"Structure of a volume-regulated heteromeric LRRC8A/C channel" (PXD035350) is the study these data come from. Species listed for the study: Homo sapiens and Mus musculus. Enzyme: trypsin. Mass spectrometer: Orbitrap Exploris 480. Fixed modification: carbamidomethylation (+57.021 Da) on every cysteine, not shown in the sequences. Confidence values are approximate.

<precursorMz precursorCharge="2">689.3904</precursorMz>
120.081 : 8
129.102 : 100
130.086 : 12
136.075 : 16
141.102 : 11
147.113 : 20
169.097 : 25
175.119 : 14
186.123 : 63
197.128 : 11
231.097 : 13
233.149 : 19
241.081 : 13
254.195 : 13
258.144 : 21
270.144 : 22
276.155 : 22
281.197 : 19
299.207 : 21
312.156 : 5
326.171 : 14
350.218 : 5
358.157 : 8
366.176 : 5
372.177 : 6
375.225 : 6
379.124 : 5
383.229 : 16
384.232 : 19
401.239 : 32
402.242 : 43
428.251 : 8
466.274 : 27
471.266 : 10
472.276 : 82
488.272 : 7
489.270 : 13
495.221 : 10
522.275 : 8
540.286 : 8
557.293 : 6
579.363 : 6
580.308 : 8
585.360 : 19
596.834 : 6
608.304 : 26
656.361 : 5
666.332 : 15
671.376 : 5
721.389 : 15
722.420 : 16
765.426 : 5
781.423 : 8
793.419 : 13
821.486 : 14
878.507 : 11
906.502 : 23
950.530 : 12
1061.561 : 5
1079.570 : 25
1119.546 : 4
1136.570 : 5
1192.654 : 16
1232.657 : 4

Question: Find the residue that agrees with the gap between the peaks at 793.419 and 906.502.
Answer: Gap 113.083: leucine or isoleucine (L/I), residue mass 113.084.

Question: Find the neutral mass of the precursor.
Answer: It comes to 1376.766 Da, via (m/z − 1.00728) × 2.

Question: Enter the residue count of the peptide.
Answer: Peptide length = 12 residues.

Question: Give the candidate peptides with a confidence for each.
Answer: GKIEEVHLPVEK, high

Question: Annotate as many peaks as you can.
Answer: 129.102 [y1-H2O], 130.086 [y1-NH3], 147.113 [y1], 169.097 [b2-NH3], 186.123 [b2], 197.128 [PV internal], 258.144 [y2-H2O], 276.155 [y2], 281.197 [b3-H2O], 299.207 [b3], 326.171 [PVE internal], 350.218 [VHL internal], 358.157 [EEV internal], 366.176 [EVH internal], 372.177 [IEE internal], 375.225 [y3], 402.242 [y7-H2O++], 428.251 [b4], 472.276 [y4], 495.221 [EEVH internal], 540.286 [y9++], 557.293 [b5], 585.360 [y5], 596.834 [y10++], 656.361 [b6], 722.420 [y6], 765.426 [a7], 793.419 [b7], 821.486 [y7], 878.507 [a8], 906.502 [b8], 950.530 [y8], 1061.561 [y9-H2O], 1079.570 [y9], 1192.654 [y10]

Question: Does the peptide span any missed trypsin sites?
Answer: 1 missed, following K2.

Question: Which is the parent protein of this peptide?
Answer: Protein arginine N-methyltransferase 3 (PRMT3, O60678, Homo sapiens), residues 311 to 322.

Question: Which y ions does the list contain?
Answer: y1, y2, y3, y4, y5, y6, y7, y8, y9 and y10.